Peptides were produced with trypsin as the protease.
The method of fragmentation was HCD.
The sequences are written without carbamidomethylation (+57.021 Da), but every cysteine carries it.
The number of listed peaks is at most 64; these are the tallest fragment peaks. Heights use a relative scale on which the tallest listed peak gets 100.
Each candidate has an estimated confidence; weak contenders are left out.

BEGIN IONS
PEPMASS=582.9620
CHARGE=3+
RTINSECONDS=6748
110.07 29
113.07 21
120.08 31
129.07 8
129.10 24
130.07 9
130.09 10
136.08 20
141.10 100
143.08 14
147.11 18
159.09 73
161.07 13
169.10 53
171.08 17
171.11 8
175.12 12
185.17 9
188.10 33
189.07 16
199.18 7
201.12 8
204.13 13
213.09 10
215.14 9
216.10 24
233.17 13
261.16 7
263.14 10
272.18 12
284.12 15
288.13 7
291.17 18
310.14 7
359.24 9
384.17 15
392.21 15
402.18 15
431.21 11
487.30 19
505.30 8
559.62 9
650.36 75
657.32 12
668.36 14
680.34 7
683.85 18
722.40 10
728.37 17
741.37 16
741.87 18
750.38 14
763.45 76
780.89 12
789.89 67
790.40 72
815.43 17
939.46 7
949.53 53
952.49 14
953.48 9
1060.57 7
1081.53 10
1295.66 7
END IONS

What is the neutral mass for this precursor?
Taking the proton mass 1.00728 off the m/z and then multiplying by 3 gives 1745.864 Da.

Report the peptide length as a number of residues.
Peptide length = 16 residues.

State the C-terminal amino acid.
That is lysine (K).

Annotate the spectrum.
y1 (147.11); y2 (204.13); y3 (291.17); y4 (392.21); y5 (505.30); y6 (668.36); y7 (815.43); y8 (952.49); y9 (1081.53); y11 (1295.66); y12^2 (683.85); y13^2 (741.37); y14^2 (789.89); b2 (169.10); y1-H2O (129.10); y1-NH3 (130.09); y14-H2O^2 (780.89); a2 (141.10); internal-PN(deam) (213.09); internal-TL (215.14); internal-PN(deam)A (284.12); internal-PPN(deam) (310.14); immonium H (110.07); immonium F (120.08); immonium Y (136.08); y13^2+i (741.87); y14^2+i (790.40)

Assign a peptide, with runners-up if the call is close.
APPN(deam)ATLEHFYLTSGK (prob. 0.99)

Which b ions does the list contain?
b2.

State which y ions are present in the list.
y1, y2, y3, y4, y5, y6, y7, y8, y9, y11, y12, y13 and y14.

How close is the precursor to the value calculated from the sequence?
Using the theoretical m/z of 582.9614, one obtains an error of +1.0 ppm.